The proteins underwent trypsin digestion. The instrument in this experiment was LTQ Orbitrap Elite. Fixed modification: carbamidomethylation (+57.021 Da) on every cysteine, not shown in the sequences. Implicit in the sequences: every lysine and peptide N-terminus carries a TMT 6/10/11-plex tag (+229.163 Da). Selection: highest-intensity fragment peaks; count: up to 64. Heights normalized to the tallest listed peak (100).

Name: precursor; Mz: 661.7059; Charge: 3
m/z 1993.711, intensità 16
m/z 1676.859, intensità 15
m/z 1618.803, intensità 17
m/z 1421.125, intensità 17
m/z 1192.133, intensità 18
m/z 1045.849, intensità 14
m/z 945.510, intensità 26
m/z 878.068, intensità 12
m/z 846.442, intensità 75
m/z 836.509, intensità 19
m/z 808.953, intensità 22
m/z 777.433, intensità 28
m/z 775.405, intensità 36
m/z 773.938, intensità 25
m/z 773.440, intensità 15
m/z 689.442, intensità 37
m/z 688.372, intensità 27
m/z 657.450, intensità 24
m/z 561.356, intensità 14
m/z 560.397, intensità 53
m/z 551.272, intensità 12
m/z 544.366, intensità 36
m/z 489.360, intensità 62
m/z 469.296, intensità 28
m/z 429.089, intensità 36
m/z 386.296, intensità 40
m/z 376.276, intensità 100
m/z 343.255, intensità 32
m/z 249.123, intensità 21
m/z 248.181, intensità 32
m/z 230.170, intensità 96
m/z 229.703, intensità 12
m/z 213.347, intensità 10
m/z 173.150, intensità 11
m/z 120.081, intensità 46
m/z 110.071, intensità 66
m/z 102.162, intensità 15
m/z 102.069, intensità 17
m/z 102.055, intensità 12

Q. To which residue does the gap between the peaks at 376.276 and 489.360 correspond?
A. The separation is 113.084, consistent with leucine or isoleucine (L/I) at residue mass 113.084.

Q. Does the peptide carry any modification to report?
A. Nope.

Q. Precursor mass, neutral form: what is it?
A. 1982.096 Da, the result of (m/z minus 1.00728) times 3.

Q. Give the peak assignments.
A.
- y1, 376.28
- y2, 489.36
- y3, 560.40
- y4, 689.44
- y5, 836.51
- b1, 343.26
- b4, 688.37
- b5, 775.41
- b6, 846.44
- b7, 945.51
- int(TF), 249.12
- imm(E), 102.06
- imm(F), 120.08
- intact tag, 230.17

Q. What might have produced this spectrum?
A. ITEDSAVTTFEALK (very high)

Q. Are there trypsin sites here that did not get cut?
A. None present.